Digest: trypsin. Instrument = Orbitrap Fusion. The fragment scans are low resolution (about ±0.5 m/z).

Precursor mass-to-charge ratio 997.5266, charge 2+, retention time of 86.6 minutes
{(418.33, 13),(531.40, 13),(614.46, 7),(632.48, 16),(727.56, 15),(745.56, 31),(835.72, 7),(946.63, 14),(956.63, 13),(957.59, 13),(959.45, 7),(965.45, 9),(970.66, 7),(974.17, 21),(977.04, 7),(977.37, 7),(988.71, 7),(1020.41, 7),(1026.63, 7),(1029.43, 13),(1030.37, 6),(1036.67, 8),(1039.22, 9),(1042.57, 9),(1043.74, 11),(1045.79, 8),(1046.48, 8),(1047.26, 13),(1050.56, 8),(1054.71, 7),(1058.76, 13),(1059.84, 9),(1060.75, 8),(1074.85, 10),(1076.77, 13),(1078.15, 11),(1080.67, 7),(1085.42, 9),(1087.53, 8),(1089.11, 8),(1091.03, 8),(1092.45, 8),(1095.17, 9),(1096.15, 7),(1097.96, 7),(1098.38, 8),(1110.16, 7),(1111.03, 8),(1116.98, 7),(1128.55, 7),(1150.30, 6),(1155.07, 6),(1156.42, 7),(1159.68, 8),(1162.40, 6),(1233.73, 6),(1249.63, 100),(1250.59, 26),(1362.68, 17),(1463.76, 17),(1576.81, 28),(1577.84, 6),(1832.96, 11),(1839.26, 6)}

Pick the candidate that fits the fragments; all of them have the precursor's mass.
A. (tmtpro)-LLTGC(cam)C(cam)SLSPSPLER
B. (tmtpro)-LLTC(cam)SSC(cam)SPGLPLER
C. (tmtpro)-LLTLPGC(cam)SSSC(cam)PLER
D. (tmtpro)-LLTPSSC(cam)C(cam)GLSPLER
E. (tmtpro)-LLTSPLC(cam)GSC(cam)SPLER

Answer: C
How many b and y ions match? 8 for A, 7 for B, 11 for C, 8 for D and 8 for E.

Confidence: firm
Fragment ions:
418.33,b(1)
531.40,b(2)
614.46,b(3)-18
632.48,b(3)
727.56,b(4)-18
745.56,b(4)
988.71,p-18^2+
1128.55,b(8)-18
1233.73,b(9)
1249.63,y(11)
1250.59,y(11) M+1
1362.68,y(12)
1463.76,y(13)
1576.81,y(14)
1577.84,b(12)